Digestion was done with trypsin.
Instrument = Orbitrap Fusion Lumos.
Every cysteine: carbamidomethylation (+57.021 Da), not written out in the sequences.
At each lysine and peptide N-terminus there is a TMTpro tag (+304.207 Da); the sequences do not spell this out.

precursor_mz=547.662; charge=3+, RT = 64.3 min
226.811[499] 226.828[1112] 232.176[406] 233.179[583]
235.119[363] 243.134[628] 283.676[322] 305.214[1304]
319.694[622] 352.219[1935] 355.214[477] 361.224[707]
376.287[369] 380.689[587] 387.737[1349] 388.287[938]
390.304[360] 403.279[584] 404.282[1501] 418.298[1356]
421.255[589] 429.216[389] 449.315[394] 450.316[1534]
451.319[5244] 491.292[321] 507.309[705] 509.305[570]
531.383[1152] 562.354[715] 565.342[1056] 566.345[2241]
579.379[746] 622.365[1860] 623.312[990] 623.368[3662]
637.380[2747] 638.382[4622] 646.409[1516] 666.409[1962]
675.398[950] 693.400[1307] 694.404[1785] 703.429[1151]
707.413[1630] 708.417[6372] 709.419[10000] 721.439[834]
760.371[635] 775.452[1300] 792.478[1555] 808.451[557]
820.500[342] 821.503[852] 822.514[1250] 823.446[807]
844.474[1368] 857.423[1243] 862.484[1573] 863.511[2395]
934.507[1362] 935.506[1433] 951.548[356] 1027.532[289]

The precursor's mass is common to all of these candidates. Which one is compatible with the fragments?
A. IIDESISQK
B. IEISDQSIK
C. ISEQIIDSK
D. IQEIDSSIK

Option A, IIDESISQK. Matched b and y ions by option: 8 for A, 3 for B, 2 for C and 3 for D.

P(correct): 0.99
Fragment matches: 305.21 [intact tag] | 390.30 [a(1)] | 418.30 [b(1)] | 451.32 [y(1)] | 531.38 [b(2)] | 562.35 [y(2)-NH3] | 579.38 [y(2)] | 646.41 [b(3)] | 666.41 [y(3)] | 775.45 [b(4)] | 844.47 [b(5)-H2O] | 862.48 [b(5)]